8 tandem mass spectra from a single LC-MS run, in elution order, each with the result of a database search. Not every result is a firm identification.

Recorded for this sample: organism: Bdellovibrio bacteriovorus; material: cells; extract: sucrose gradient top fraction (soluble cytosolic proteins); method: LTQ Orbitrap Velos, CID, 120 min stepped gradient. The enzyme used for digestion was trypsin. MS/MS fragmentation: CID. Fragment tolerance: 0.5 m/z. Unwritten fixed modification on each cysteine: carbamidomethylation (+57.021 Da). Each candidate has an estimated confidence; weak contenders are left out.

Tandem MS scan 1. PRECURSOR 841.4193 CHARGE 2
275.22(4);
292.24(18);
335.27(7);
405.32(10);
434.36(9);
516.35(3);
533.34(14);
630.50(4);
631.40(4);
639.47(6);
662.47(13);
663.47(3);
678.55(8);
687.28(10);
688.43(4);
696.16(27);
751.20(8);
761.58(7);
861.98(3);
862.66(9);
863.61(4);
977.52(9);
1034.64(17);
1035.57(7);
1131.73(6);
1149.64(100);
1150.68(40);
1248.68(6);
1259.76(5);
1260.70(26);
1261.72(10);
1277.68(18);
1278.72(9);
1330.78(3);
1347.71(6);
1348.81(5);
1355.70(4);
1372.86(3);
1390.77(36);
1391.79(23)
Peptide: YQLQN[Deamidated]GDTVEVVTSK
Posterior probability: 0.98
Modified residues: deamidation on N5 | Mass error: +2.0 ppm | Bond coverage: 10 of 14
Fragment annotation:
275.22(4) = b2-NH3;
292.24(18) = b2;
335.27(7) = y3;
405.32(10) = b3;
434.36(9) = y4;
516.35(3) = n/a;
533.34(14) = b4 or y5;
630.50(4) = n/a;
631.40(4) = b5-NH3;
639.47(6) = y12(2+);
662.47(13) = y6;
663.47(3) = y6 isotope;
678.55(8) = n/a;
687.28(10) = b6-H2O or y13-H2O(2+);
688.43(4) = n/a;
696.16(27) = y13(2+);
751.20(8) = n/a;
761.58(7) = y7;
861.98(3) = n/a;
862.66(9) = y8;
863.61(4) = y8 isotope;
977.52(9) = y9;
1034.64(17) = y10;
1035.57(7) = y10 isotope;
1131.73(6) = n/a;
1149.64(100) = y11;
1150.68(40) = y11 isotope;
1248.68(6) = b11;
1259.76(5) = y12-H2O;
1260.70(26) = y12-NH3;
1261.72(10) = y12-NH3 isotope;
1277.68(18) = y12;
1278.72(9) = y12 isotope;
1330.78(3) = b12-NH3;
1347.71(6) = b12;
1348.81(5) = b12 isotope;
1355.70(4) = n/a;
1372.86(3) = y13-H2O;
1390.77(36) = y13;
1391.79(23) = y13 isotope

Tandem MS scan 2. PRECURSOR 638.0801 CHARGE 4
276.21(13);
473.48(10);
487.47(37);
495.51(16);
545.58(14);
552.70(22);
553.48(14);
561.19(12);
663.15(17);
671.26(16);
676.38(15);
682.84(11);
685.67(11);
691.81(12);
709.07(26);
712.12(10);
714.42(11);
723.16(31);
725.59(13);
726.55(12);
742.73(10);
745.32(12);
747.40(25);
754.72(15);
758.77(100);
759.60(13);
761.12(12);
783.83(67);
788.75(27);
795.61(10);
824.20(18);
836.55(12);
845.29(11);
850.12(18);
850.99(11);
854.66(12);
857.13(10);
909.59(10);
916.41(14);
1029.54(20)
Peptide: SISHIIGQHMFIGVSGHALTADEK selected as M+1
Posterior probability: 0.99
Modified residues: none | Bond coverage: 11 of 23
Fragment annotation:
276.21(13) = y2;
473.48(10) = n/a;
487.47(37) = b9(2+);
495.51(16) = n/a;
545.58(14) = n/a;
552.70(22) = n/a;
553.48(14) = n/a;
561.19(12) = n/a;
663.15(17) = n/a;
671.26(16) = y19(3+);
676.38(15) = y6;
682.84(11) = b12(2+);
685.67(11) = n/a;
691.81(12) = n/a;
709.07(26) = n/a;
712.12(10) = n/a;
714.42(11) = n/a;
723.16(31) = y14(2+);
725.59(13) = n/a;
726.55(12) = n/a;
742.73(10) = n/a;
745.32(12) = n/a;
747.40(25) = y7;
754.72(15) = y21(3+);
758.77(100) = b22(3+);
759.60(13) = n/a;
761.12(12) = b14(2+);
783.83(67) = y22(3+);
788.75(27) = y15(2+);
795.61(10) = b15-H2O(2+) or b23-H2O(3+);
824.20(18) = b16-H2O(2+);
836.55(12) = b8;
845.29(11) = n/a;
850.12(18) = n/a;
850.99(11) = n/a;
854.66(12) = n/a;
857.13(10) = y16(2+);
909.59(10) = n/a;
916.41(14) = n/a;
1029.54(20) = n/a

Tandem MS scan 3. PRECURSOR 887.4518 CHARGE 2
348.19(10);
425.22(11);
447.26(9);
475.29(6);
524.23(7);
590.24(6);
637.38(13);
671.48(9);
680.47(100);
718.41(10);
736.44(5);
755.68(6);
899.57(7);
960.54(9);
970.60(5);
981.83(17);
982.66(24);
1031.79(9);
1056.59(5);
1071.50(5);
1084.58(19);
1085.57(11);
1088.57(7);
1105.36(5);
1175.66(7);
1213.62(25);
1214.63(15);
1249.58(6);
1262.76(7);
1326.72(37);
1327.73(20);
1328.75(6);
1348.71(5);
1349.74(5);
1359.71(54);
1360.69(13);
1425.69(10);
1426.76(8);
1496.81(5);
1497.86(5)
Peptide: M[Oxidation]EAVLENAYVLVYDK selected as M+1
Posterior probability: 0.99
Modified residues: oxidation on M1 | Bond coverage: 11 of 14
Fragment annotation:
348.19(10) = b3;
425.22(11) = y3;
447.26(9) = b4;
475.29(6) = n/a;
524.23(7) = y4;
590.24(6) = n/a;
637.38(13) = y5;
671.48(9) = n/a;
680.47(100) = n/a;
718.41(10) = y6-H2O;
736.44(5) = y6;
755.68(6) = n/a;
899.57(7) = y7;
960.54(9) = n/a;
970.60(5) = y8;
981.83(17) = n/a;
982.66(24) = n/a;
1031.79(9) = n/a;
1056.59(5) = n/a;
1071.50(5) = n/a;
1084.58(19) = y9;
1085.57(11) = y9 isotope;
1088.57(7) = n/a;
1105.36(5) = n/a;
1175.66(7) = n/a;
1213.62(25) = y10;
1214.63(15) = y10 isotope;
1249.58(6) = b11;
1262.76(7) = n/a;
1326.72(37) = y11;
1327.73(20) = y11 isotope;
1328.75(6) = n/a;
1348.71(5) = b12;
1349.74(5) = b12 isotope;
1359.71(54) = n/a;
1360.69(13) = n/a;
1425.69(10) = y12;
1426.76(8) = y12 isotope;
1496.81(5) = y13;
1497.86(5) = y13 isotope

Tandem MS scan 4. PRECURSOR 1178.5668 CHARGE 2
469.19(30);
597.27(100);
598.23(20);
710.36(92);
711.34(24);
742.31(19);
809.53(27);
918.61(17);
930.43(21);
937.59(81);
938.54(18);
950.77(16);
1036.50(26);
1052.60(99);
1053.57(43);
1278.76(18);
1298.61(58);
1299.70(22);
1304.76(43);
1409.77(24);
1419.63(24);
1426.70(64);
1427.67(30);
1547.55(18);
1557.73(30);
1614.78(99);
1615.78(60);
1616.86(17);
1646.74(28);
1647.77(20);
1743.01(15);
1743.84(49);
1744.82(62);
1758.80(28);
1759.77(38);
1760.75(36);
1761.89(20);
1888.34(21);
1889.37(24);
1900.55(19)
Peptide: LDDIGVEGMQM[Oxidation]VDQVIQMYR
Posterior probability: 0.90
Modified residues: oxidation on M11 | Mass error: +11.9 ppm | Bond coverage: 12 of 19
Fragment annotation:
469.19(30) = y3;
597.27(100) = y4;
598.23(20) = y4 isotope;
710.36(92) = y5;
711.34(24) = y5 isotope;
742.31(19) = b7;
809.53(27) = y6;
918.61(17) = n/a;
930.43(21) = b9;
937.59(81) = y7;
938.54(18) = y7 isotope;
950.77(16) = y16(2+);
1036.50(26) = n/a;
1052.60(99) = y8;
1053.57(43) = y8 isotope;
1278.76(18) = n/a;
1298.61(58) = y10;
1299.70(22) = y10 isotope;
1304.76(43) = b12;
1409.77(24) = n/a;
1419.63(24) = b13;
1426.70(64) = y11;
1427.67(30) = y11 isotope;
1547.55(18) = b14;
1557.73(30) = y12;
1614.78(99) = y13;
1615.78(60) = y13 isotope;
1616.86(17) = n/a;
1646.74(28) = b15;
1647.77(20) = b15 isotope;
1743.01(15) = n/a;
1743.84(49) = y14;
1744.82(62) = y14 isotope;
1758.80(28) = n/a;
1759.77(38) = b16;
1760.75(36) = b16 isotope;
1761.89(20) = n/a;
1888.34(21) = n/a;
1889.37(24) = n/a;
1900.55(19) = n/a

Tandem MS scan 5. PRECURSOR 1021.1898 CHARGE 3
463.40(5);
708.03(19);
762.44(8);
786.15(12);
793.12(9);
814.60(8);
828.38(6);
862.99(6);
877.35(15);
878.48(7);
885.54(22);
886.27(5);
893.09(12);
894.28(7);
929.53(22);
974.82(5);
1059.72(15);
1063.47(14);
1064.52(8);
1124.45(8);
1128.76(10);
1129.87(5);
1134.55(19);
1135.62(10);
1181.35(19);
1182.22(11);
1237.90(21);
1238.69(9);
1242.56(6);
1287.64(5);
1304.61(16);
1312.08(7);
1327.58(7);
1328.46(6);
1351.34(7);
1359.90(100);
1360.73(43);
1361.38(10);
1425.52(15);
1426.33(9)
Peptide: ILMPMINEAVYTLHEGIASVDAIDNAMK selected as M+2
Posterior probability: 0.95
Modified residues: none | Bond coverage: 11 of 27
Fragment annotation:
463.40(5) = y4;
708.03(19) = n/a;
762.44(8) = y7;
786.15(12) = y15(2+);
793.12(9) = n/a;
814.60(8) = n/a;
828.38(6) = n/a;
862.99(6) = n/a;
877.35(15) = y8;
878.48(7) = n/a;
885.54(22) = n/a;
886.27(5) = n/a;
893.09(12) = y17(2+);
894.28(7) = n/a;
929.53(22) = n/a;
974.82(5) = n/a;
1059.72(15) = y20(2+);
1063.47(14) = y10;
1064.52(8) = y10 isotope;
1124.45(8) = n/a;
1128.76(10) = n/a;
1129.87(5) = n/a;
1134.55(19) = y11;
1135.62(10) = y11 isotope;
1181.35(19) = y22(2+);
1182.22(11) = n/a;
1237.90(21) = y23(2+);
1238.69(9) = n/a;
1242.56(6) = n/a;
1287.64(5) = y13-NH3;
1304.61(16) = y13;
1312.08(7) = n/a;
1327.58(7) = n/a;
1328.46(6) = n/a;
1351.34(7) = n/a;
1359.90(100) = n/a;
1360.73(43) = n/a;
1361.38(10) = n/a;
1425.52(15) = n/a;
1426.33(9) = n/a

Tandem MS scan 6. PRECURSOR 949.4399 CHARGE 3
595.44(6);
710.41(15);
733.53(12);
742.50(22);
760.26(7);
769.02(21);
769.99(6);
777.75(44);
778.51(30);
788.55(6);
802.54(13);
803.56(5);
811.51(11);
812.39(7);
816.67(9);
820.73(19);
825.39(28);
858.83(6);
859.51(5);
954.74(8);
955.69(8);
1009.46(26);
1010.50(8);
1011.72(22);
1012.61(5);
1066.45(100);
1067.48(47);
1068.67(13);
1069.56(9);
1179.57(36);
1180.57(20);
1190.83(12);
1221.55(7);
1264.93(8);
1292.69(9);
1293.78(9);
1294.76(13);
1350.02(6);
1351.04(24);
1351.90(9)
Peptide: M[Oxidation]N[Deamidated]GFSEEEERAADALIGAIDDDGYIK
Posterior probability: 0.75
Runners-up: M[Oxidation]NGFSEEEERAADALIGAIDDDGYIK selected as M+1 (0.10)
Fragment annotation, taking the likeliest candidate:
595.44(6) = y5;
710.41(15) = y6;
733.53(12) = n/a;
742.50(22) = b13(2+);
760.26(7) = n/a;
769.02(21) = b14-H2O(2+);
769.99(6) = n/a;
777.75(44) = b14(2+);
778.51(30) = n/a;
788.55(6) = n/a;
802.54(13) = n/a;
803.56(5) = n/a;
811.51(11) = n/a;
812.39(7) = n/a;
816.67(9) = n/a;
820.73(19) = n/a;
825.39(28) = y7;
858.83(6) = n/a;
859.51(5) = n/a;
954.74(8) = n/a;
955.69(8) = n/a;
1009.46(26) = y9;
1010.50(8) = y9 isotope;
1011.72(22) = b19(2+);
1012.61(5) = n/a;
1066.45(100) = y10;
1067.48(47) = y10 isotope;
1068.67(13) = n/a;
1069.56(9) = n/a;
1179.57(36) = y11;
1180.57(20) = y11 isotope;
1190.83(12) = y22(2+);
1221.55(7) = n/a;
1264.93(8) = n/a;
1292.69(9) = y12;
1293.78(9) = y12 isotope;
1294.76(13) = n/a;
1350.02(6) = y25(2+);
1351.04(24) = b25(2+);
1351.90(9) = n/a

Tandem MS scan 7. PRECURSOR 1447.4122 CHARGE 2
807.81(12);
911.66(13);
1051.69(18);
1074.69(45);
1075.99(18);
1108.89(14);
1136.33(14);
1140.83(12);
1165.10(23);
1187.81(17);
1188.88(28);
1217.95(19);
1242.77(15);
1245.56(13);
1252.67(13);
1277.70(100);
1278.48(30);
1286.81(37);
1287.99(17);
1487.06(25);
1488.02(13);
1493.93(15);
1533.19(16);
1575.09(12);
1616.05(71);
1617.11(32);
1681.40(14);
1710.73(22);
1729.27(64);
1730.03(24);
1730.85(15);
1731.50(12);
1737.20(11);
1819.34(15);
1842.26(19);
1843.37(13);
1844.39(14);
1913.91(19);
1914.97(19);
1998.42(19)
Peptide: LLIPM[Oxidation]ILGLALIESLVIYALIIALGLK selected as M+1
Posterior probability: 0.90
Modified residues: oxidation on M5 | Bond coverage: 9 of 26
Fragment annotation:
807.81(12) = n/a;
911.66(13) = y9;
1051.69(18) = b10;
1074.69(45) = y10;
1075.99(18) = n/a;
1108.89(14) = n/a;
1136.33(14) = n/a;
1140.83(12) = n/a;
1165.10(23) = n/a;
1187.81(17) = y11;
1188.88(28) = n/a;
1217.95(19) = n/a;
1242.77(15) = n/a;
1245.56(13) = n/a;
1252.67(13) = n/a;
1277.70(100) = b12 or y24(2+);
1278.48(30) = n/a;
1286.81(37) = y12;
1287.99(17) = y12 isotope;
1487.06(25) = y14;
1488.02(13) = y14 isotope;
1493.93(15) = b14;
1533.19(16) = n/a;
1575.09(12) = n/a;
1616.05(71) = y15;
1617.11(32) = y15 isotope;
1681.40(14) = n/a;
1710.73(22) = n/a;
1729.27(64) = y16;
1730.03(24) = n/a;
1730.85(15) = n/a;
1731.50(12) = n/a;
1737.20(11) = n/a;
1819.34(15) = b17;
1842.26(19) = y17;
1843.37(13) = y17 isotope;
1844.39(14) = n/a;
1913.91(19) = n/a;
1914.97(19) = n/a;
1998.42(19) = n/a

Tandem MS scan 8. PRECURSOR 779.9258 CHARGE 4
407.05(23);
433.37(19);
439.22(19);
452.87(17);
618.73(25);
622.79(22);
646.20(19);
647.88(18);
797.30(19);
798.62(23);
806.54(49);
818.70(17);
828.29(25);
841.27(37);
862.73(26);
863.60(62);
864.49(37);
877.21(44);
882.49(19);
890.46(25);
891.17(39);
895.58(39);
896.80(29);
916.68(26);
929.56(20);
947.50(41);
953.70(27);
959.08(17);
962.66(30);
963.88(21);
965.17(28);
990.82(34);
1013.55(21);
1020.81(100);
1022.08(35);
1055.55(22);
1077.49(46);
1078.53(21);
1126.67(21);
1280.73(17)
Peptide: KHPQQEFIQVDTTNILFIVGGAFVGLDK selected as M+2
Posterior probability: 0.45
Runners-up: KHPQQEFIQVDTTN[Deamidated]ILFIVGGAFVGLDK selected as M+1 (0.20); KHPQQEFIQ[Deamidated]VDTTNILFIVGGAFVGLDK selected as M+1 (0.10); KHPQQ[Deamidated]EFIQVDTTNILFIVGGAFVGLDK selected as M+1 (0.05); something unlisted (0.20)
Fragment annotation, taking the likeliest candidate:
407.05(23) = n/a;
433.37(19) = n/a;
439.22(19) = n/a;
452.87(17) = n/a;
618.73(25) = b10(2+);
622.79(22) = n/a;
646.20(19) = n/a;
647.88(18) = n/a;
797.30(19) = n/a;
798.62(23) = n/a;
806.54(49) = y8;
818.70(17) = n/a;
828.29(25) = n/a;
841.27(37) = n/a;
862.73(26) = n/a;
863.60(62) = y9;
864.49(37) = y9 isotope;
877.21(44) = n/a;
882.49(19) = n/a;
890.46(25) = b15(2+);
891.17(39) = n/a;
895.58(39) = b7;
896.80(29) = n/a;
916.68(26) = n/a;
929.56(20) = n/a;
947.50(41) = n/a;
953.70(27) = n/a;
959.08(17) = n/a;
962.66(30) = y10;
963.88(21) = n/a;
965.17(28) = n/a;
990.82(34) = n/a;
1013.55(21) = n/a;
1020.81(100) = b17(2+);
1022.08(35) = n/a;
1055.55(22) = n/a;
1077.49(46) = b18(2+);
1078.53(21) = n/a;
1126.67(21) = b19(2+);
1280.73(17) = n/a